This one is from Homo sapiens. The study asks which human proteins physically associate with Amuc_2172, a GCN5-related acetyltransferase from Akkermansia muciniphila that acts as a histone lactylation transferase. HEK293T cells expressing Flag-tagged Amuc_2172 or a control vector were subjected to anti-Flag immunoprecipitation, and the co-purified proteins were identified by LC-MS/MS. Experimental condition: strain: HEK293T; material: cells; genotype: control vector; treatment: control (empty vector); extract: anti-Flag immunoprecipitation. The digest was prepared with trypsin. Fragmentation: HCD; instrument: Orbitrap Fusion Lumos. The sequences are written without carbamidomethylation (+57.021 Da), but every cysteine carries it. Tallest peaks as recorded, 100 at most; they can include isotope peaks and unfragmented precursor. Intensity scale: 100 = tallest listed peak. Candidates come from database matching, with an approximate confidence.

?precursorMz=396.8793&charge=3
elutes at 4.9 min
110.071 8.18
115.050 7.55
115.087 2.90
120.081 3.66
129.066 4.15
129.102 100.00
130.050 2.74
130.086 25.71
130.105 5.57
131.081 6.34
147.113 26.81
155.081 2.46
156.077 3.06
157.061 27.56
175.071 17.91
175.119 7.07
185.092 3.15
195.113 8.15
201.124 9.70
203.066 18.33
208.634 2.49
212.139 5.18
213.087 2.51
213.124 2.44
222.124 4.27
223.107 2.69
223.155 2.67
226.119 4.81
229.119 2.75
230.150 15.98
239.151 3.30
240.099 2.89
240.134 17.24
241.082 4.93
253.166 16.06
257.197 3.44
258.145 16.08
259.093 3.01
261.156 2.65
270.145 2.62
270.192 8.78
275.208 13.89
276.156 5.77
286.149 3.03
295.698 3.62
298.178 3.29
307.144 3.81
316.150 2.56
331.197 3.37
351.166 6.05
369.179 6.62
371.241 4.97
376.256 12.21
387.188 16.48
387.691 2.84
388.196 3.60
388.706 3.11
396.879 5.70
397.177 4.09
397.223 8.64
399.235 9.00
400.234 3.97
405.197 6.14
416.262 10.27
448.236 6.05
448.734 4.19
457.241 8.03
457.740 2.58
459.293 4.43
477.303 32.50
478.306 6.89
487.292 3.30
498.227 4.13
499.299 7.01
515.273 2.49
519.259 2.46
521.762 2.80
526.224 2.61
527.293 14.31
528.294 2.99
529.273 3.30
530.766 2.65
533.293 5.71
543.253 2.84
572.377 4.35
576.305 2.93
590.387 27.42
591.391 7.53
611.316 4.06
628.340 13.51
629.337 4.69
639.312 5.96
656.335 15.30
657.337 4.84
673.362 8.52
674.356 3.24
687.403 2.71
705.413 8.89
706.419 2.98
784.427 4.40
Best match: LREQEKEEK (prob. 99%)
Theoretical neutral mass: 1187.6146 Da
Error: +1.2 ppm
Protein match: Hepatoma-derived growth factor-related protein 2 (HDGFL2, Q7Z4V5)
Residues: 342-350
Species: Homo sapiens
Stretches of unproven order: L1-R2
Identified fragments:
129.102 → y1-H2O
130.086 → y1-NH3
130.105 → y1-H2O M+1
147.113 → y1
253.166 → b2-NH3
258.145 → y2-H2O
270.192 → b2
276.156 → y2
371.241 → a3
387.188 → y3-H2O
396.879 → precursor 3+
399.235 → b3
400.234 → b3 M+1
405.197 → y3
448.236 → b7-H2O 2+
448.734 → b7-H2O 2+ M+1
457.241 → b7 2+
457.740 → b7 2+ M+1
499.299 → a4
521.762 → b8 2+
527.293 → b4
528.294 → b4 M+1
533.293 → y4
543.253 → int. REQE
628.340 → a5
639.312 → b5-NH3
656.335 → b5
657.337 → b5 M+1
784.427 → b6